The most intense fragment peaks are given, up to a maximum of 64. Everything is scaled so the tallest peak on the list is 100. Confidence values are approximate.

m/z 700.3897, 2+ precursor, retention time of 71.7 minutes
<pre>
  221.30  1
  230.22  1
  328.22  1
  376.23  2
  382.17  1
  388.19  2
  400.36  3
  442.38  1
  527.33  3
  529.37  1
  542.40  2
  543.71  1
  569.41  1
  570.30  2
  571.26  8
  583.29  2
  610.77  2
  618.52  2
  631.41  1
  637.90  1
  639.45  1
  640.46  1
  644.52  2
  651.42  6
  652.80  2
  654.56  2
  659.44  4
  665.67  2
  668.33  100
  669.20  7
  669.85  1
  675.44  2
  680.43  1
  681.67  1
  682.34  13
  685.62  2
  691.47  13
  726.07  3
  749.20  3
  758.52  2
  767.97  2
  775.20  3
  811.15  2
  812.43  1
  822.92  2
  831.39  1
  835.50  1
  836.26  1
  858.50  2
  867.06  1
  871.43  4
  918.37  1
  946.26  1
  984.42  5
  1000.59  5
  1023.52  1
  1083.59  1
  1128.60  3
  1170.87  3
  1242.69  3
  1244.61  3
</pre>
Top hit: [+229.1629]-SVGGEVIEQPR (prob. 90%)
Mods: a TMT 6/10/11-plex tag on the N-terminus
Elemental formula: C57[13C]4H103N16[15N]O20
Calculated monoisotopic mass: 1398.7670 Da
Precursor mass error: -1.5 ppm
Explained intensity: 15%
Cleavages seen: 6 of 10
Observed mass: 1398.765 Da
Order not fixed by the main ion series: G3-E5, V6-I7, P10-R11
Marked peaks:
<pre>
  221.30  1 [?]
  230.22  1 [?]
  328.22  1 [?]
  376.23  2 [?]
  382.17  1 [?]
  388.19  2 [?]
  400.36  3 [y3]
  442.38  1 [?]
  527.33  3 [?]
  529.37  1 [?]
  542.40  2 [y10++]
  543.71  1 [?]
  569.41  1 [?]
  570.30  2 [?]
  571.26  8 [?]
  583.29  2 [?]
  610.77  2 [?]
  618.52  2 [?]
  631.41  1 [?]
  637.90  1 [?]
  639.45  1 [?]
  640.46  1 [?]
  644.52  2 [?]
  651.42  6 [?]
  652.80  2 [?]
  654.56  2 [?]
  659.44  4 [b5]
  665.67  2 [?]
  668.33  100 [?]
  669.20  7 [?]
  669.85  1 [?]
  675.44  2 [?]
  680.43  1 [?]
  681.67  1 [?]
  682.34  13 [?]
  685.62  2 [?]
  691.47  13 [prec-H2O++]
  726.07  3 [?]
  749.20  3 [?]
  758.52  2 [?]
  767.97  2 [?]
  775.20  3 [?]
  811.15  2 [?]
  812.43  1 [?]
  822.92  2 [?]
  831.39  1 [?]
  835.50  1 [?]
  836.26  1 [?]
  858.50  2 [?]
  867.06  1 [?]
  871.43  4 [b7]
  918.37  1 [?]
  946.26  1 [?]
  984.42  5 [y9]
  1000.59  5 [b8]
  1023.52  1 [?]
  1083.59  1 [?]
  1128.60  3 [b9]
  1170.87  3 [?]
  1242.69  3 [?]
  1244.61  3 [?]
</pre>

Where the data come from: Digestion was done with trypsin. Fragmentation was carried out by CID, with Orbitrap Fusion Lumos as the instrument. The fragment scans are low resolution (about ±0.5 m/z).